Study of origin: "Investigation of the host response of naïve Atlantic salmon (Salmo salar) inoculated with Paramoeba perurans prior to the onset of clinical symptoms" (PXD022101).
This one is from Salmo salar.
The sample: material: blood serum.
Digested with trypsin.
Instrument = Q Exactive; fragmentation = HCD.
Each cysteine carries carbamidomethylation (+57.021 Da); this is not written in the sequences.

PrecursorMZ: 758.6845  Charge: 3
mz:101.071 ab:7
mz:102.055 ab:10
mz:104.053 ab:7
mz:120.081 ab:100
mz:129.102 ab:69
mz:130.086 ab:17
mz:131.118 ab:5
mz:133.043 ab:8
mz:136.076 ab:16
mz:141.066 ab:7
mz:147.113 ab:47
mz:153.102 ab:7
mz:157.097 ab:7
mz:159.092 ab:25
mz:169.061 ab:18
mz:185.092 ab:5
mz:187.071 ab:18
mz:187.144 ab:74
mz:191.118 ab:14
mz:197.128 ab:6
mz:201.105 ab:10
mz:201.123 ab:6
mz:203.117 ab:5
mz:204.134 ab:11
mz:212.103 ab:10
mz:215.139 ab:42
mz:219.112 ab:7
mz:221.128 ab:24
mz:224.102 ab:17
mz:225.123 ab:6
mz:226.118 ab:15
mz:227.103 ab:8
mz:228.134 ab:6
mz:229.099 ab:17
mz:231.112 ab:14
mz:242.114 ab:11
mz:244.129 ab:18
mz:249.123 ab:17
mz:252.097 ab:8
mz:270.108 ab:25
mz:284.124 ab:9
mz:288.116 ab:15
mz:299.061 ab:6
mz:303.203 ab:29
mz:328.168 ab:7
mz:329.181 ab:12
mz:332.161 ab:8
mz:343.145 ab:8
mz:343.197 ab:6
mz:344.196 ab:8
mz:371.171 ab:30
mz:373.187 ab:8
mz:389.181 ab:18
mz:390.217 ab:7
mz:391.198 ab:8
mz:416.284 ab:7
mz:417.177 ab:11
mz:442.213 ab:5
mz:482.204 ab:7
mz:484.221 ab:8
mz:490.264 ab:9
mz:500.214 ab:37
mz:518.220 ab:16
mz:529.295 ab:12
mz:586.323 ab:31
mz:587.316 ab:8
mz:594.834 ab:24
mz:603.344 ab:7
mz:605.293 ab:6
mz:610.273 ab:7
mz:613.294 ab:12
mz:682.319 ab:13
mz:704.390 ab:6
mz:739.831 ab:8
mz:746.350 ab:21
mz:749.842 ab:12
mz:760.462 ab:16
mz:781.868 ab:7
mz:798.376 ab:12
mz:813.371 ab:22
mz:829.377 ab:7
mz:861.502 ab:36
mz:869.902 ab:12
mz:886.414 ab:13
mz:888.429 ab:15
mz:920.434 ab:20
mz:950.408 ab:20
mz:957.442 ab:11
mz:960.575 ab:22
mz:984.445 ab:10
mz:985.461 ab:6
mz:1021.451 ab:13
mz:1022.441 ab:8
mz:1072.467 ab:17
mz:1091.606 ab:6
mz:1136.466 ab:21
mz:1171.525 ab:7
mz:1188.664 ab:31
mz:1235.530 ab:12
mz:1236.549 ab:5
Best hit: EGTFTLFDKVDAGM(ox)CGPEGVK
Confidence: confident
Other possibilities: nothing close
Modifications: oxidation on M14
Monoisotopic mass: 2273.0344 Da
Precursor mass error: -1.2 ppm
Protein's organism: Salmo salar
Measured neutral mass: 2273.032 Da
Labelled peaks:
147.113 y(1)
303.203 y(3)
529.295 y(5)
586.323 y(6)
746.350 y(7)
950.408 y(9)
1021.451 y(10)
1136.466 y(11)
1235.530 y(12)
682.319 y(13)^2
739.831 y(14)^2
813.371 y(15)^2
869.902 y(16)^2
920.434 y(17)^2
187.071 b(2)
288.116 b(3)
129.102 y(1)-H2O
130.086 y(1)-NH3
957.442 y(10)-CH4SO
1072.467 y(11)-CH4SO
888.429 y(17)-CH4SO^2
985.461 y(18)-NH3^2
169.061 b(2)-H2O
270.108 b(3)-H2O
417.177 b(4)-H2O
518.220 b(5)-H2O
102.055 a(1)
284.124 int GPE
343.197 int DKV
391.198 int FDK
490.264 int FDKV
104.053 imm. M
120.081 imm. F
133.043 imm. C(cam)